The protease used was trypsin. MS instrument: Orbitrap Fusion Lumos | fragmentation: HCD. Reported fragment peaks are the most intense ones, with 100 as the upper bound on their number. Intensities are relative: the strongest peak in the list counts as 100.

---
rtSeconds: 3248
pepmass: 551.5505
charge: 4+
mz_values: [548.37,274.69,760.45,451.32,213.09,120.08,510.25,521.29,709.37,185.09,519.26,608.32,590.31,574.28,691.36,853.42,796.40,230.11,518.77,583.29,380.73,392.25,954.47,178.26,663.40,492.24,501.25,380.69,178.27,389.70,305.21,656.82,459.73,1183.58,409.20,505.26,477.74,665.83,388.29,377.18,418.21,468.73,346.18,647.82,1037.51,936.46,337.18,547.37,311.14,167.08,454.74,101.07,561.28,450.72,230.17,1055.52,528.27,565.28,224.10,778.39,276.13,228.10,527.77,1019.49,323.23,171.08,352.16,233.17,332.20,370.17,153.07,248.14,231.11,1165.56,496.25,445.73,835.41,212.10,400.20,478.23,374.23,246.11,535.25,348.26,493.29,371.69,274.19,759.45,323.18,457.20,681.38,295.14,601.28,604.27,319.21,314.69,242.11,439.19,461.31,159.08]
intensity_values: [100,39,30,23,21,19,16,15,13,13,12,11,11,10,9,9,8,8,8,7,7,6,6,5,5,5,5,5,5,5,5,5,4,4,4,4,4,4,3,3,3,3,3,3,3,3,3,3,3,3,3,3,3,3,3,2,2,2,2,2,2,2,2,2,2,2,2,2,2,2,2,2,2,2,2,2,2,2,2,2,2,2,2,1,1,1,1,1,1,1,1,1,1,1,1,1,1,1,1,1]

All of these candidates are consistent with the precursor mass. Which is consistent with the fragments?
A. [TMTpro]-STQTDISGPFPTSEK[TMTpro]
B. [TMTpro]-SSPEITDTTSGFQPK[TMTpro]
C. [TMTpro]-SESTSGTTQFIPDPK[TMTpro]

Option C.

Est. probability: 99%
Labelled peaks: imm. Q = 101.07; imm. F = 120.08; internal GT = 159.08; internal PD-CO = 185.09; internal TQ-H2O = 212.10; internal PD = 213.09; internal TSG-H2O = 228.10; internal TQ = 230.11; internal TSG = 246.11; internal QF-CO = 248.14; y2++ = 274.69; internal QF = 276.13; whole tag = 305.21; y3++ = 332.20; internal TQF = 377.18; y4++ = 380.73; b1 = 392.25; y1 = 451.32; internal TTQF = 478.23; a2 = 493.29; b2 = 521.29; y2 = 548.37; b3-H2O = 590.31; b3 = 608.32; y3 = 663.40; a4 = 681.38; b4-H2O = 691.36; b4 = 709.37; y4 = 760.45; b5-H2O = 778.39; b5 = 796.40; b6-H2O = 835.41; b6 = 853.42; b7-H2O = 936.46; b7 = 954.47; b8-H2O = 1037.51; b8 = 1055.52; b9-H2O = 1165.56; b9 = 1183.58